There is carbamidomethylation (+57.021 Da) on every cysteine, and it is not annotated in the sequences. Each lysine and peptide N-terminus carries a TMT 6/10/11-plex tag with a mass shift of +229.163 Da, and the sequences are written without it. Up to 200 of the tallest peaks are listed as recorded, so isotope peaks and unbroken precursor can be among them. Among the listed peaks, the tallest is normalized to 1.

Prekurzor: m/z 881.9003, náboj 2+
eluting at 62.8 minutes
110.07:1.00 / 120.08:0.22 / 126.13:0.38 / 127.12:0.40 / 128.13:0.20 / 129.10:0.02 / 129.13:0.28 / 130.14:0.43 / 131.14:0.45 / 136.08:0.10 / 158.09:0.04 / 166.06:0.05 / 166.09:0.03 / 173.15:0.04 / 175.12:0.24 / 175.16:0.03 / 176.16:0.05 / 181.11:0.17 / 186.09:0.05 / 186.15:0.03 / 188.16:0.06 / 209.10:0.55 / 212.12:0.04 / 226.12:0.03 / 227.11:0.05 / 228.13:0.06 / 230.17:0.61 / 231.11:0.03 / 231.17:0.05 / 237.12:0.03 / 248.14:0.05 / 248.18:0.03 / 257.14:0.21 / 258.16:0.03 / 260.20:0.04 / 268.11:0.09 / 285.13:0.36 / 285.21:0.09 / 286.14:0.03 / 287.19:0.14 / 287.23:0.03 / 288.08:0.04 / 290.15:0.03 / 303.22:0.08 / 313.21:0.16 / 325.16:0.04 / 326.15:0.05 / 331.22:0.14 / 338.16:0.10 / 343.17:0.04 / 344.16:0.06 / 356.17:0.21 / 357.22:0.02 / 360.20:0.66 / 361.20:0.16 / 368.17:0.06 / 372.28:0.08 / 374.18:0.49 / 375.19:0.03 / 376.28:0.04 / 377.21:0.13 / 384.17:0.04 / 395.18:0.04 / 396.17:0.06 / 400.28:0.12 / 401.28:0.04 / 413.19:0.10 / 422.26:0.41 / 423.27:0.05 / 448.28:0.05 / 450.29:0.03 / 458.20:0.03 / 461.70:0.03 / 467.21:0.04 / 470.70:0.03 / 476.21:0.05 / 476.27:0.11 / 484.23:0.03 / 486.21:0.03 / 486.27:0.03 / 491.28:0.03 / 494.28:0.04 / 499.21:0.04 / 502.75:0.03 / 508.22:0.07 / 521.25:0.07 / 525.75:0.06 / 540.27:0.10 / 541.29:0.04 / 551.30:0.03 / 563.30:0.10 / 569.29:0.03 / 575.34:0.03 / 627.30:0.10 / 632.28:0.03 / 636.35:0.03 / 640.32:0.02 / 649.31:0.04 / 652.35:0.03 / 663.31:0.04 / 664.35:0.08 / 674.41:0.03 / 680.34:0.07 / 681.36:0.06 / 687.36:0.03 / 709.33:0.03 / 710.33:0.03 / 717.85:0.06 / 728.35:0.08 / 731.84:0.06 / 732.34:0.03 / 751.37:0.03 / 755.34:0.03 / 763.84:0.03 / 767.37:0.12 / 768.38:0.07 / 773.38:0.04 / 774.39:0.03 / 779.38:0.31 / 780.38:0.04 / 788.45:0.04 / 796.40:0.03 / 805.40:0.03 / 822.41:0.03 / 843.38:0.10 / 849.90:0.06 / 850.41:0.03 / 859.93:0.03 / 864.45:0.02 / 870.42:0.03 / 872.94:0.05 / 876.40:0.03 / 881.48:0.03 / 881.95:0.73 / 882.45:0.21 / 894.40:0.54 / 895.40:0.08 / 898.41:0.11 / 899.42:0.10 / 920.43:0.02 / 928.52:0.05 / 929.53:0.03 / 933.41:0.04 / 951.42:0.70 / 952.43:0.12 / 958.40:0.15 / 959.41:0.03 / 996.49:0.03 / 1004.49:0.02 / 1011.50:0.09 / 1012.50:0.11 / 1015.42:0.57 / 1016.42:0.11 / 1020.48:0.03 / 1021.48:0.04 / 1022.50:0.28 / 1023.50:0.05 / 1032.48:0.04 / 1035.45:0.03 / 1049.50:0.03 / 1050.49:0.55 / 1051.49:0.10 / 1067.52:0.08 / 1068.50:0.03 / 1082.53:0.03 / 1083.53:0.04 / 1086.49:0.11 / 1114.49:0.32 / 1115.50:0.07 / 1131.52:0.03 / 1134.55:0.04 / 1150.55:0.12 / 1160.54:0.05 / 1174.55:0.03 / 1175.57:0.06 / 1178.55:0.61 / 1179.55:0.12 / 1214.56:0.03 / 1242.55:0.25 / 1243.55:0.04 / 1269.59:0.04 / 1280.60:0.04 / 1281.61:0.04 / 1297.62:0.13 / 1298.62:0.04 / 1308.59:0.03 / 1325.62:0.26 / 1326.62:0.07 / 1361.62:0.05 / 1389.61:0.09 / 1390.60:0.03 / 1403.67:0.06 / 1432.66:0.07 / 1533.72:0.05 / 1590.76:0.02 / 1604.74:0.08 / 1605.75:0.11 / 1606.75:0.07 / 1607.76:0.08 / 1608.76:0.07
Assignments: 166.09 is y1 +F | 237.12 is y2 +A | 374.18 is y3 +H | 521.25 is y4 +F | 649.31 is y5 +Q | 805.40 is y7 +GV | 920.43 is y8 +D | 1035.45 is y9 +D | 377.21 is b1 +M(ox) | 540.27 is b2 +Y | 627.30 is b3 +S | 728.35 is b4 +T | 843.38 is b5 +D | 958.40 is b6 +D | 1015.42 is b7 +G | 1114.49 is b8 +V | 1242.55 is b9 +Q | 1389.61 is b10 +F | 763.84 is b11(2+) +H | 356.17 is y3-H2O | 632.28 is y5-NH3 | 476.27 is b2-CH4SO | 563.30 is b3-CH4SO | 664.35 is b4-CH4SO | 710.33 is b4-H2O | 779.38 is b5-CH4SO | 894.40 is b6-CH4SO | 951.42 is b7-CH4SO | 1050.49 is b8-CH4SO | 1178.55 is b9-CH4SO | 1325.62 is b10-CH4SO | 1533.72 is b12-CH4SO | 1086.49 is a8 | 1214.56 is a9 | 1361.62 is a10 | 849.90 is precursor-CH4SO(2+) | 288.08 is int(DDG) | 413.19 is int(QFH) | 484.23 is int(QFHA) | 110.07 is immonium H | 120.08 is immonium F | 136.08 is immonium Y | 230.17 is tag ion | 126.13 is tag reporter | 127.12 is tag reporter | 128.13 is tag reporter | 129.13 is tag reporter | 130.14 is tag reporter | 131.14 is tag reporter | 231.17 is tag ion M+1 | 375.19 is y3 M+1 | 780.38 is b5-CH4SO M+1 | 850.41 is precursor-CH4SO(2+) M+1 | 895.40 is b6-CH4SO M+1 | 952.43 is b7-CH4SO M+1 | 959.41 is b6 M+1 | 1016.42 is b7 M+1 | 1051.49 is b8-CH4SO M+1 | 1115.50 is b8 M+1 | 1179.55 is b9-CH4SO M+1 | 1243.55 is b9 M+1 | 1326.62 is b10-CH4SO M+1
What it could be:
- M(ox)YSTDDGVQFHAF 0.99
Formula: C76[13C]4H112N17[15N]O25S; Explained intensity: 53%; Cleavages seen: 12 of 12; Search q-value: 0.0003; Stretches of unproven order: none

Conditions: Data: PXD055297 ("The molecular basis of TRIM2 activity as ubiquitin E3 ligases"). The study covers Homo sapiens and Mus musculus. The sample: method: TMT isobaric labelling, high pH reversed-phase fractionation, nanoLC-MS/MS DDA; fraction: fraction 10. enzyme=trypsin. Fragmentation technique: HCD.